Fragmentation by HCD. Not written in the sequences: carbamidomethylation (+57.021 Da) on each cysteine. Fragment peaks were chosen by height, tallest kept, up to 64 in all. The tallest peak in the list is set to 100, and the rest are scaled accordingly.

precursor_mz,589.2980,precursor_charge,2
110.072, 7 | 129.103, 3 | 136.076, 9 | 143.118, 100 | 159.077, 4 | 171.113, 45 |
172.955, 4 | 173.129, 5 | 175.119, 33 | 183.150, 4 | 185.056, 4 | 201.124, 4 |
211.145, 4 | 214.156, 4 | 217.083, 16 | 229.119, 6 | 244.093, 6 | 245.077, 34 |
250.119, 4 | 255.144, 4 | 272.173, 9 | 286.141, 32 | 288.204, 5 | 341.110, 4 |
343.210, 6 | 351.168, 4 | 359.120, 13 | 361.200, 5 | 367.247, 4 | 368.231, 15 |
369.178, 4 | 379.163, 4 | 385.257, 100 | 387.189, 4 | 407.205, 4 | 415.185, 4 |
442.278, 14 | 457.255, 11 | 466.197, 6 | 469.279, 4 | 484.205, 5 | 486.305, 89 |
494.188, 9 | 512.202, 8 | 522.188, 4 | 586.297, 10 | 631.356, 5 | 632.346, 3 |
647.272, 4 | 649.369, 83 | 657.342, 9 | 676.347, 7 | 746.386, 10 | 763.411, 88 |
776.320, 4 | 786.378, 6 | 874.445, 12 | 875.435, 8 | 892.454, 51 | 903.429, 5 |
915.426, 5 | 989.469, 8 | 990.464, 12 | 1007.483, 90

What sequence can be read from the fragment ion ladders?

Since the precursor at m/z 589.2980 has charge 2+, its neutral mass is 1176.581 Da.

Take water plus a proton (19.018) as the start and read the y series from the C-terminus:
y1 175.119: +156.101 = R
y2 288.204: +113.085 = L/I
y3 385.257: +97.053 = P
y4 486.305: +101.048 = T
y5 649.369: +163.064 = Y
y6 763.411: +114.042 = N
y7 892.454: +129.043 = E
y8 1007.483: +115.029 = D
From the last y ion to the whole peptide (MH+): 170.11 = a mass that would fit A + V, or G + L/I

b ladder, starting at 1.007 for a proton, read from the N-terminus:
b2 171.113: +170.106 = a mass that would fit A + V, or G + L/I
b3 286.141: +115.028 = D
b4 415.185: +129.044 = E

That gives [170.106 Da]DENYTPLR; these steps do not settle the rest. Each L may be isoleucine.

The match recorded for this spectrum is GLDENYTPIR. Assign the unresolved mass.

170.106 = GL (calculated 170.106)
Total: 1176.578 Da calculated, 1176.581 Da from the precursor.

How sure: 99%
Annotation:
ion	m/z
imm. Y	136.076
a2	143.118
b2	171.113
y1	175.119
internal PI-CO	183.150
internal LD-CO	201.124
internal PI	211.145
internal DE-CO	217.083
internal LD	229.119
internal EN	244.093
internal DE	245.077
b3	286.141
y2	288.204
internal DEN-H2O	341.110
internal DEN	359.120
y3-H2O	367.247
y3-NH3	368.231
internal NYT	379.163
y3	385.257
a4	387.189
b4	415.185
y4-NH3	469.279
y4	486.305
b5-NH3	512.202
internal DENY	522.188
y5-H2O	631.356
y5-NH3	632.346
y5	649.369
y6-NH3	746.386
y6	763.411
y7-H2O	874.445
y7-NH3	875.435
y7	892.454
y8-H2O	989.469
y8-NH3	990.464
y8	1007.483